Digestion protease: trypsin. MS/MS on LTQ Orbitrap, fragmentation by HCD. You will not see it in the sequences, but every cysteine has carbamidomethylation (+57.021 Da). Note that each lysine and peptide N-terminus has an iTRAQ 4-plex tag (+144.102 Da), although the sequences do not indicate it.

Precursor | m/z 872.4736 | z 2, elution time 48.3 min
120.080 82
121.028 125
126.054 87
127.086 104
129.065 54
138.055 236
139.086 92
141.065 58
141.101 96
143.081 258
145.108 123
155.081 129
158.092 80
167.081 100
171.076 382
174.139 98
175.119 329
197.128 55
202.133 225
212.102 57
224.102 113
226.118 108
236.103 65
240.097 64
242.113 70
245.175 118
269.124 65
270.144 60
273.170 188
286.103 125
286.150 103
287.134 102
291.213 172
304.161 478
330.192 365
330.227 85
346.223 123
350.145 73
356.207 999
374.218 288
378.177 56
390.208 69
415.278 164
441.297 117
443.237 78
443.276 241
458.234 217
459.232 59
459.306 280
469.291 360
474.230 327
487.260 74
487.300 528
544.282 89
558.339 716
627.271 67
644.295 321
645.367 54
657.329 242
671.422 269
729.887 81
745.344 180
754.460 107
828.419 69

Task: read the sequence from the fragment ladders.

Neutral mass 1742.933 Da (precursor m/z 872.4736, 2+).

y series, read from the C-terminus, beginning at water plus a proton (19.018):
y1 175.119: +156.101 = R
y2 304.161: +129.042 = E
y ion 644.295: +340.134 = a gap that this step does not resolve
y ion 745.344: +101.049 = T
Whole peptide (MH+) minus the last y ion: 998.60 = a gap that this step does not resolve

Take a proton (1.007) as the start and read the b series from the N-terminus:
b1 202.133: +201.126 = G with the terminal +144.10
b2 273.170: +71.037 = A
b3 374.218: +101.048 = T
b4 487.300: +113.082 = L/I
b5 558.339: +71.039 = A
b6 671.422: +113.083 = L/I

b 671.422 plus y 745.344 differs from the neutral mass plus two protons by 328.18 = a gap that this step does not resolve

Combined: GATLAL[gap 328.18]T[gap 340.134]ER. These steps give only the mass of each gap. Each L may be isoleucine.

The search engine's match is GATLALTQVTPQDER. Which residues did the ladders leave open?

328.18: TQV, 328.175 by calculation
340.134: PQD, 340.138 by calculation
Whole peptide: calculated 1742.928 Da, measured 1742.933.

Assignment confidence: 0.99
Peaks accounted for: {"356.207": "b3-18", "558.339": "b5", "487.300": "b4", "304.161": "y2", "469.291": "b4-18", "175.119": "y1", "644.295": "y5", "374.218": "b3", "459.306": "a4", "671.422": "b6", "202.133": "b1", "273.170": "b2", "745.344": "y6", "346.223": "a3", "145.108": "intact tag", "245.175": "a2", "226.118": "internal-PQ", "754.460": "b7-18", "286.150": "y2-18", "287.134": "y2-17", "174.139": "a1", "158.092": "y1-17", "627.271": "y5-17"}